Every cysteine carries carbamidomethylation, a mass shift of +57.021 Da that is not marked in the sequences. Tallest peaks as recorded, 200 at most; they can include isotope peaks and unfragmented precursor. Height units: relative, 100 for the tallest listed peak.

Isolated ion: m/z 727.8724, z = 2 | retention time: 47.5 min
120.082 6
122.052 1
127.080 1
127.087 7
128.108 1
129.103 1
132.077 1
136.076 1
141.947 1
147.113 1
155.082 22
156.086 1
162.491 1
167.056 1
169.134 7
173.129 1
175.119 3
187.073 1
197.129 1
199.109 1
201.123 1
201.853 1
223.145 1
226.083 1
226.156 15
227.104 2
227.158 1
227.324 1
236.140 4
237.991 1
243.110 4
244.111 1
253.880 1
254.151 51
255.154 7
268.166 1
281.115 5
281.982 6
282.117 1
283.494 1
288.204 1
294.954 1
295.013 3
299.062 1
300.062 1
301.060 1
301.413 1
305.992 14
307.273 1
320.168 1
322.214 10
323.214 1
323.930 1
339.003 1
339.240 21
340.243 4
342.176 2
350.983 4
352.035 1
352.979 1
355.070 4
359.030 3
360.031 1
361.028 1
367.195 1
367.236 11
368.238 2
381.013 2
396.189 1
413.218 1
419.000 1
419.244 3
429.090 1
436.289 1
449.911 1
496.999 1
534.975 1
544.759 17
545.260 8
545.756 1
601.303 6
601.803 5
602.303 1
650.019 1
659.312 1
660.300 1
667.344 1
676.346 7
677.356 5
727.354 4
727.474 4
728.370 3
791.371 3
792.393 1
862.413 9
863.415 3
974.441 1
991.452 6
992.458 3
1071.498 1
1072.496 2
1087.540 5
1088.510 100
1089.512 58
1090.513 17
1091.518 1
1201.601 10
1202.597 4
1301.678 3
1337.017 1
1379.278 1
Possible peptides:
1. GPVLPEADQ(+0.98)QMLR	55%
2. GPVLPEADQQ(+0.98)MLR	45%
Source protein: Autophagy-related protein 2 homolog B (ATG2B, Q96BY7) | Protein positions: 1398-1410 | Precursor neutral mass: 1453.730 Da
Fragment assignments (first sequence): 127.087 [a2] | 155.082 [b2] | 156.086 [b2 isotope] | 169.134 [int. PV-CO] | 175.119 [y1] | 187.073 [int. AD] | 197.129 [int. PV] | 199.109 [int. PE-CO] | 226.156 [a3] | 227.104 [int. PE] | 227.158 [a3 isotope] | 236.140 [b3-H2O] | 254.151 [b3] | 255.154 [b3 isotope] | 288.204 [y2] | 339.240 [a4] | 340.243 [a4 isotope] | 367.236 [b4] | 368.238 [b4 isotope] | 396.189 [y6++] | 419.244 [y3] | 544.759 [y9++] | 545.260 [y9++ isotope] | 601.303 [y10++] | 601.803 [y10++ isotope] | 602.303 [y10++ 2nd isotope] | 659.312 [y5-NH3] | 676.346 [y5] | 677.356 [y5 isotope] | 791.371 [y6] | 862.413 [y7] | 863.415 [y7 isotope] | 974.441 [y8-NH3] | 991.452 [y8] | 992.458 [y8 isotope] | 1088.510 [y9] | 1089.512 [y9 isotope] | 1090.513 [y9 2nd isotope] | 1091.518 [y9 3rd isotope] | 1201.601 [y10] | 1202.597 [y10 isotope]

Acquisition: The sample was prepared from Homo sapiens. For digestion, trypsin was used. Note that fragmentation was by HCD.